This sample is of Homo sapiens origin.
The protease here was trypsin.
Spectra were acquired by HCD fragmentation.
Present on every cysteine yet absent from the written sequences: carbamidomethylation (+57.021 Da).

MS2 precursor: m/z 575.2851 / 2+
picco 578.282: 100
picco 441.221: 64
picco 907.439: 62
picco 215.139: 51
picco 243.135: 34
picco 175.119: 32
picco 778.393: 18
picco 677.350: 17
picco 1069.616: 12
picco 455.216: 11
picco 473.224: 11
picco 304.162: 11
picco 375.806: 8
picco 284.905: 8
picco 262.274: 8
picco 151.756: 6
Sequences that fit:
1) LEETVHHER, near certain, 99%
Chemical formula: C48H76N16O17
Monoisotopic mass: 1148.5574 Da
Mass error: -1.6 ppm
Matched intensity: 91%
Bonds covered: 7 of 8
Order not shown by the fragments: L1-E2
Fragment ions: y1 = 175.119; a2 = 215.139; b2 = 243.135; y2 = 304.162; y3 = 441.221; b4-H2O = 455.216; b4 = 473.224; y4 = 578.282; y5 = 677.350; y6 = 778.393; y7 = 907.439